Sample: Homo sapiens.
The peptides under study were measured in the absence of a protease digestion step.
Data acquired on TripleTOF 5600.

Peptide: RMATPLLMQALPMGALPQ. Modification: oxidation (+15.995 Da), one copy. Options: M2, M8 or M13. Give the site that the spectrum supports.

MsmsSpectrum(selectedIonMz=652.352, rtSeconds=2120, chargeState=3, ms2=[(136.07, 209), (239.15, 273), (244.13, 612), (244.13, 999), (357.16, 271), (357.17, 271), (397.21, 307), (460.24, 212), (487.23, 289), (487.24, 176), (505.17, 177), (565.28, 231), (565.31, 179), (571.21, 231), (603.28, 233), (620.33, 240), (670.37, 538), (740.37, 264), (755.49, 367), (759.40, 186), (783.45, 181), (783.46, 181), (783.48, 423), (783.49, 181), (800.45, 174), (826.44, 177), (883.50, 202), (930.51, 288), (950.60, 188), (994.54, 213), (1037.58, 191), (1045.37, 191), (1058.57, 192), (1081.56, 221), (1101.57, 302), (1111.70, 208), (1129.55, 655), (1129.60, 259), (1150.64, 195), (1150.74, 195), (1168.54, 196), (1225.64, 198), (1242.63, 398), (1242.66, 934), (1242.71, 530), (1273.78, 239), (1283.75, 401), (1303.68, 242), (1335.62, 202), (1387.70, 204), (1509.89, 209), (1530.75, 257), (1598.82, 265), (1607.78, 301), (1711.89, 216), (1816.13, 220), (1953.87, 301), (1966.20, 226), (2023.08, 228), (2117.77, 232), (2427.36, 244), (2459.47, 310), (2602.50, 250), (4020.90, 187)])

The modification must be on M8, not on M13, to fit b8 at 930.51, b10 at 1129.60 and b11 at 1242.66. Placement on M8 fits b4 at 460.24 and b7 at 783.46; placement on M2 does not. site: M8 | peptide: RMATPLLM(ox)QALPMGALPQ.

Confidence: 99%
Assigned peaks:
244.13  y2
826.44  y8
460.24  b4
670.37  b6
783.46  b7
930.51  b8
1058.57  b9
1129.60  b10
565.28  b10 2+
1242.66  b11
1598.82  b15
1711.89  b16
994.54  b9-CH4SO
1225.64  b11-NH3
357.16  internal-PMGA